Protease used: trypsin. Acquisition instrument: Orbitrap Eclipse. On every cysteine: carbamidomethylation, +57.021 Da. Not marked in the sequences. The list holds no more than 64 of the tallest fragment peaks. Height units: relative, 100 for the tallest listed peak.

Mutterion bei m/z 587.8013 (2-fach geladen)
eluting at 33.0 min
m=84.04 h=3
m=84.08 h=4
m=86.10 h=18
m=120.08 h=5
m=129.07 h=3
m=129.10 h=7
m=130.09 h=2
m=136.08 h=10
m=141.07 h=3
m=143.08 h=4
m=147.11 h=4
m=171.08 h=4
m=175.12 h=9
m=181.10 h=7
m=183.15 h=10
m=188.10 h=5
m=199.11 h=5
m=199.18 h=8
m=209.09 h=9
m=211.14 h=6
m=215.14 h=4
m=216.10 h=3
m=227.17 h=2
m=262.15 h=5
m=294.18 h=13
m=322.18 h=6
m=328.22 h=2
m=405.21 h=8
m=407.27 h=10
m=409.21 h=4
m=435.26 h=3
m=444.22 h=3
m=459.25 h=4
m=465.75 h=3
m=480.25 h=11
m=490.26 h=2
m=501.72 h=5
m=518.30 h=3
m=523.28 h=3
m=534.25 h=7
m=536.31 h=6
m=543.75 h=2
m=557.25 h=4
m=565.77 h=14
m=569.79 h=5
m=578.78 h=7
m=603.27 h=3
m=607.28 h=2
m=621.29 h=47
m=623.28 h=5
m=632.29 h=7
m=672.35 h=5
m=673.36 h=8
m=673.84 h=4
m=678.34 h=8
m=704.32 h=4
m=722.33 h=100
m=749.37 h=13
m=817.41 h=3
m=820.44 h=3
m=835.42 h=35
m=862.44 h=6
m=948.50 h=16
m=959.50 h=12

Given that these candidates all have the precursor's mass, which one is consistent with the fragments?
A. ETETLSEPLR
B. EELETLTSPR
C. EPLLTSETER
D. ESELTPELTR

EPLLTSETER (C). The counts of b and y ions that match are 2 for A, 2 for B, 8 for C and 3 for D.

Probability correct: 99%
Assignments:
| m/z | ion |
|---|---|
| 84.04 | imm. E-H2O |
| 86.10 | imm. L/I |
| 175.12 | y1 |
| 183.15 | int PL-CO |
| 199.11 | a2 |
| 199.18 | int LL-CO |
| 209.09 | b2-H2O |
| 211.14 | int PL |
| 215.14 | int LT |
| 227.17 | int LL |
| 322.18 | b3-H2O |
| 328.22 | int LLT |
| 405.21 | y3 |
| 409.21 | y7-H2O 2+ |
| 435.26 | b4-H2O |
| 465.75 | y8-H2O 2+ |
| 523.28 | y9 2+ |
| 534.25 | y4 |
| 536.31 | b5-H2O |
| 603.27 | y5-H2O |
| 621.29 | y5 |
| 704.32 | y6-H2O |
| 722.33 | y6 |
| 817.41 | y7-H2O |
| 835.42 | y7 |
| 948.50 | y8 |